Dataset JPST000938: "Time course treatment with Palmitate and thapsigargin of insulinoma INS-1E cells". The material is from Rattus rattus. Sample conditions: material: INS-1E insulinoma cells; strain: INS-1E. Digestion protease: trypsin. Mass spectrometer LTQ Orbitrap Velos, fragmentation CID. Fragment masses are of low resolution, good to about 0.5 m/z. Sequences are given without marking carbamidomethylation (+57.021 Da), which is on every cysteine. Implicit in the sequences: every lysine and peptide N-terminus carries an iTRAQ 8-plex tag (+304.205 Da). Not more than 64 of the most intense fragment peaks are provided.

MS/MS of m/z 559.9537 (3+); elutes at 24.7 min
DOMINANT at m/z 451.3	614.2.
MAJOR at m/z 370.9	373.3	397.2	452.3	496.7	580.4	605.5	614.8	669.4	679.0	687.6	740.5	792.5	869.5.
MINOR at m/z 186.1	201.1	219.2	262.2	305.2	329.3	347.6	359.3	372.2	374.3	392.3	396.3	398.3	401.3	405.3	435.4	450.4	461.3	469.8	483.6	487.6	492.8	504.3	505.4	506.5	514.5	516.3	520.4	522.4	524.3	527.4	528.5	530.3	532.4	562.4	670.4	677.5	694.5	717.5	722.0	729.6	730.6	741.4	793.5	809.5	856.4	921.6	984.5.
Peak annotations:
- 451.3: y1
- 580.4: y2
- 694.5: y3
- 809.5: y4
- 405.3: y4++
- 469.8: y5++
- 505.4: y6++
- 392.3: b1
- 669.4: b3
- 740.5: b4
- 370.9: b4++
- 869.5: b5
- 435.4: b5++
- 984.5: b6
- 492.8: b6++
- 614.2: b8++
- 792.5: y4-NH3
- 605.5: b8-H2O++
- 527.4: a2
- 452.3: y1 isotope
- 670.4: b3 isotope
- 741.4: b4 isotope
- 793.5: y4-NH3 isotope
Best match: SYNAEDNEK
Estimated confidence: 0.99
Calculated monoisotopic mass: 1676.8467 Da
Backbone bonds with an ion: 7 of 8
Observed mass: 1676.839 Da
Residues the ladder does not order: Y2-N3